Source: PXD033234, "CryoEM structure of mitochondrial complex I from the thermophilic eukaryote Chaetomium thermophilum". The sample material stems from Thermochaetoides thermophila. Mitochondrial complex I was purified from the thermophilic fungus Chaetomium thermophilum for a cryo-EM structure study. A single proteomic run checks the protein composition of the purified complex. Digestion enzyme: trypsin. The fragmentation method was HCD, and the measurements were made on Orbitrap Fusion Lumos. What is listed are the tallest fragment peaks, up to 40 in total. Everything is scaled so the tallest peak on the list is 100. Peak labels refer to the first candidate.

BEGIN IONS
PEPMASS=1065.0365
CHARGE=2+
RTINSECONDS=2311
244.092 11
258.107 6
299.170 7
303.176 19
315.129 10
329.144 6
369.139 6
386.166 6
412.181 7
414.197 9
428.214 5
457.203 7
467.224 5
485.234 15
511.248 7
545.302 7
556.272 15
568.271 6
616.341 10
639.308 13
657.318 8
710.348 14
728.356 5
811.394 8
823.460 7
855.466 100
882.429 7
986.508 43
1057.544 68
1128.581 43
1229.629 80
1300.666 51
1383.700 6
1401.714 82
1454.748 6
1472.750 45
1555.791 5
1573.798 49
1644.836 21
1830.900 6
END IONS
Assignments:
303.176: y2 +QR
545.302: y4 +LE
616.341: y5 +A
855.466: y8 +PAA
986.508: y9 +M
1057.544: y10 +A
1128.581: y11 +A
1229.629: y12 +T
1300.666: y13 +A
1401.714: y14 +T
1472.750: y15 +A
1573.798: y16 +T
1644.836: y17 +A
1830.900: y19 +DA
299.170: b3 +AVQ
414.197: b4 +D
485.234: b5 +A
556.272: b6 +A
657.318: b7 +T
728.356: b8 +A
1383.700: y14-H2O
1454.748: y15-H2O
1555.791: y16-H2O
467.224: b5-H2O
639.308: b7-H2O
710.348: b8-H2O
811.394: b9-H2O
882.429: b10-H2O
244.092: int QD
258.107: int EQ
315.129: int QDA
386.166: int QDAA
Candidate: AVQDAATATATAAMPAAALEQR (confident)
Mods: none; Formula: C88H149N27O32S; Theoretical neutral mass: 2128.0583 Da; Protein match: Uncharacterized protein (CTHT_0054260, G0SBP0); Measured neutral mass: 2128.058 Da